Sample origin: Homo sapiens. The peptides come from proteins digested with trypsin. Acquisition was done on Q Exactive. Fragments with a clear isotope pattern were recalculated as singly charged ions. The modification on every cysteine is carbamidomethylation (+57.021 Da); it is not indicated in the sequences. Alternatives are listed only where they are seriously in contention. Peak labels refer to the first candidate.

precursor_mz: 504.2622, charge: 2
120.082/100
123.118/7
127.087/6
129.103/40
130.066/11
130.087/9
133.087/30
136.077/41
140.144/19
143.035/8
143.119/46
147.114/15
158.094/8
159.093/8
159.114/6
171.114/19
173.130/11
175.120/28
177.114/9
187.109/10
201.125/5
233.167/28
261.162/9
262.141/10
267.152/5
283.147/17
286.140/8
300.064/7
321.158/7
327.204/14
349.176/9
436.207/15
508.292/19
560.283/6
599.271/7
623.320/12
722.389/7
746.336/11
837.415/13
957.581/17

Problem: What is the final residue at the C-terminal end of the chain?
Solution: Arginine, written R.

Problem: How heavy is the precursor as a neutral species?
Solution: From (m/z − 1.00728) × 2 we get 1006.510 Da.

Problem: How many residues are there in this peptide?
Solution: A total of 9 residues.

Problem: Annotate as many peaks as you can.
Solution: 136.077 Imm-Y | 143.119 a2 | 158.094 y1-NH3 | 171.114 b2 | 175.120 y1 | 286.140 b3 | 321.158 y2-NH3 | 508.292 y4 | 623.320 y5 | 722.389 y6 | 837.415 y7

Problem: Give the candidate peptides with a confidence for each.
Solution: GLDVDGIYR
Probability: 99%

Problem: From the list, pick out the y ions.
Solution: y1, y4, y5, y6 and y7.

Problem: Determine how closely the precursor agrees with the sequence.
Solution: We calculate m/z 504.2615, so the error is +1.5 ppm.

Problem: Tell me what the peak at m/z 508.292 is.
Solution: You are looking at y4 at m/z 508.292, which corresponds to the last 4 residues (GIYR), charge 1+.

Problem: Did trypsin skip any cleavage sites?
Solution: None present.